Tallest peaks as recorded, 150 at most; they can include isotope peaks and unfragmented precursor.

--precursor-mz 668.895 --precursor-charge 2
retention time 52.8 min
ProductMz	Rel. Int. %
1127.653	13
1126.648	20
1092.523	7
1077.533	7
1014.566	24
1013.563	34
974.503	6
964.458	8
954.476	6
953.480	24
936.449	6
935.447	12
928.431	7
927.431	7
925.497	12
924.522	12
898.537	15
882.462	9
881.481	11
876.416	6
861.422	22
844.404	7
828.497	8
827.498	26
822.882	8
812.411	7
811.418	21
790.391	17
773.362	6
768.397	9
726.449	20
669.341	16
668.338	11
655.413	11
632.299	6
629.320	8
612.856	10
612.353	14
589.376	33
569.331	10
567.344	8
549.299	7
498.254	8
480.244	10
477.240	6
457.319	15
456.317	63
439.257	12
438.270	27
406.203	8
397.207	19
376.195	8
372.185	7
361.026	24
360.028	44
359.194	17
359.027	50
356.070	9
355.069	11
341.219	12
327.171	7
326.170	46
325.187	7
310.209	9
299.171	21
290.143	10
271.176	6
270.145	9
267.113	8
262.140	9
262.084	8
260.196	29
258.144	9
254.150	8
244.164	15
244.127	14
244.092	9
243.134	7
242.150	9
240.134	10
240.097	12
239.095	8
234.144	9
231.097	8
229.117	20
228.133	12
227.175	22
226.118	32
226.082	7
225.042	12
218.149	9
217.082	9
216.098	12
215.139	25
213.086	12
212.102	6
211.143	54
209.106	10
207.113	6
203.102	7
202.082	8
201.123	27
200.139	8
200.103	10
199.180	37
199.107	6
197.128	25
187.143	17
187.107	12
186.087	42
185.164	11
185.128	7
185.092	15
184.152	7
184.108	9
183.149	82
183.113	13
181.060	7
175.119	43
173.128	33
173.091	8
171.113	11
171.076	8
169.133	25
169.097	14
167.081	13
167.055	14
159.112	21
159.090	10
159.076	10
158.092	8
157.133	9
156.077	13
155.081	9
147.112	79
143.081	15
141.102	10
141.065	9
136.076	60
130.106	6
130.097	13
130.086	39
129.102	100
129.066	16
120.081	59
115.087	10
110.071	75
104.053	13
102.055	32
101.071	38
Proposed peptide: LPLDATAAQPVIK
Match confidence: 0.99
Other candidates: n/a
PTMs: none; Calculated mass: 1335.7762 Da; Intensity explained: 35%; Backbone bonds with an ion: 10 of 12; Protein: Proteasome assembly chaperone 1 (PSMG1, Q9VNI4); Protein positions: 198-210; Neutral mass: 1335.775 Da; Order taken from the database: A8-Q9, P10-V11
Ion assignments: 101.071 [Imm-Q], 129.102 [y1-H2O], 130.086 [y1-NH3], 130.106 [y1-H2O iso1], 147.112 [y1], 183.149 [a2], 184.152 [a2 iso1], 211.143 [b2], 226.118 [int ATA-H2O], 244.127 [int ATA], 260.196 [y2], 325.187 [int QPV], 326.170 [int PLD], 327.171 [int PLD iso1], 372.185 [int TAAQ], 397.207 [int PLDA], 438.270 [int QPVI], 439.257 [b4], 456.317 [y4], 457.319 [y4 iso1], 498.254 [int PLDAT], 567.344 [y5-NH3], 612.353 [y12^2+], 612.856 [y12^2+ iso1], 655.413 [y6], 726.449 [y7], 827.498 [y8], 828.497 [y8 iso1], 881.481 [b9], 898.537 [y9], 1013.563 [y10], 1014.566 [y10 iso1], 1126.648 [y11], 1127.653 [y11 iso1]

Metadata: The sample was taken from Drosophila melanogaster. The enzyme used for digestion was trypsin. The spectra come from Q Exactive, and fragmentation was by HCD.